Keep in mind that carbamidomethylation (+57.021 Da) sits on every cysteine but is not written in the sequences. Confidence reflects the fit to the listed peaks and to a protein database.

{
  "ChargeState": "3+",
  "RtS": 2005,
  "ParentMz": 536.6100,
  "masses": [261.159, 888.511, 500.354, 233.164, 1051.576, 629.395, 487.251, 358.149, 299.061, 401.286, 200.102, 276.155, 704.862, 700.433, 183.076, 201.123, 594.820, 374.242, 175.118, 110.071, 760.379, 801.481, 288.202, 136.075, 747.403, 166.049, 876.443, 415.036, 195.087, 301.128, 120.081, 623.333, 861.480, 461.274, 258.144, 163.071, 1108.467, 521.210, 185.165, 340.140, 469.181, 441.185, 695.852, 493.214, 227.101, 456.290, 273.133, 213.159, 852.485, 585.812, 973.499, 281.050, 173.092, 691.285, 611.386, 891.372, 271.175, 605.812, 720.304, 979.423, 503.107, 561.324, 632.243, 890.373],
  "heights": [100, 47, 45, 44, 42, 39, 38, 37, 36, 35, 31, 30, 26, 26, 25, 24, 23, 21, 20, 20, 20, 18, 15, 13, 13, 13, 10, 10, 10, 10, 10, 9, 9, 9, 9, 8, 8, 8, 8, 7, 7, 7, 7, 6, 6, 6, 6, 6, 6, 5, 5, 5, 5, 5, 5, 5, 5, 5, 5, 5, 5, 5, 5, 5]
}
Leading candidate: AQYGHYSTAEVLLR
Confidence in the match: 99%
Not ruled out: n/a
Error: -1.4 ppm | From protein: GA-binding protein subunit beta-2 (GABPB2, Q8TAK5) | Position in protein: 46-59 | Residues whose order the peaks leave open: A1-Q2
Fragment matches:
ion	m/z
y8	888.51
y4	500.35
y9	1051.58
y5	629.40
int. YGH	358.15
y3	401.29
b2	200.10
y12²⁺	704.86
y6	700.43
b2-NH3	183.08
y10²⁺	594.82
y1	175.12
immonium H	110.07
y13-NH3²⁺	760.38
y7	801.48
y2	288.20
immonium Y	136.08
int. GH	195.09
int. HY	301.13
y11²⁺	623.33
b10	1108.47
int. YGHY	521.21
int. VL-CO	185.17
y12-H2O²⁺	695.85
int. HY-CO	273.13
int. VL	213.16
y10-H2O²⁺	585.81
int. TA	173.09
y5-H2O	611.39
b8-H2O 13C	891.37
y2-NH3	271.18
b6	720.30
b9	979.42
b8-H2O	890.37

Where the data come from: Source species: Homo sapiens. For these spectra the fragmentation method was HCD.